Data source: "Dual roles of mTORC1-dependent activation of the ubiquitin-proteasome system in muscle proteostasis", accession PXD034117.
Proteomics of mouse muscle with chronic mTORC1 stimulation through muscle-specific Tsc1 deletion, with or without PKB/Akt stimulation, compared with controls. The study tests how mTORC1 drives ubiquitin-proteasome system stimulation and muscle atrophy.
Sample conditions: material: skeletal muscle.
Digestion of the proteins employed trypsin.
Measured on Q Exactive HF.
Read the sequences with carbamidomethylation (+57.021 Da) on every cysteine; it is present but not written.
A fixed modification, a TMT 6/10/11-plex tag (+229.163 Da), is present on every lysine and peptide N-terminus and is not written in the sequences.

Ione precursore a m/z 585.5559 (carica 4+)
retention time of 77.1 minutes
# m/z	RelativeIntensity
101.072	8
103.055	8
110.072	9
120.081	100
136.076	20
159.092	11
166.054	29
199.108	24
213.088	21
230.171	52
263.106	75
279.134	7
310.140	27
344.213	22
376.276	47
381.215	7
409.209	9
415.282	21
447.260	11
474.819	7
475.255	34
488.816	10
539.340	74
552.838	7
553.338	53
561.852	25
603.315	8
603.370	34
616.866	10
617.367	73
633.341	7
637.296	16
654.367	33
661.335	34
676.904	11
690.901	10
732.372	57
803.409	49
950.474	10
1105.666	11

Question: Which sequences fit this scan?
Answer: NMWAAFPPDVGGNVDYK (99%)

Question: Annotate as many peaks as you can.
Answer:
  120.08 imm. F
  539.34 y2
  732.37 b4
  230.17 intact tag
  803.41 b5
  376.28 y1
  475.26 b2
  661.34 b3
  654.37 y3
  310.14 int. PPD
  344.21 b1
  213.09 int. PD
  136.08 imm. Y
  159.09 imm. W
  447.26 a2
  950.47 b6
  409.21 int. PPDV
  633.34 a3

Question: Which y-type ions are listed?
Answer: y1, y2 and y3.

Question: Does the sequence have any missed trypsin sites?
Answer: Zero.

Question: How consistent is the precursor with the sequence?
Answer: Error +5.3 ppm vs. calculated m/z 585.5528.

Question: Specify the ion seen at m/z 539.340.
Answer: The ion y2 accounts for m/z 539.340: the last 2 residues (YK), charge 1+.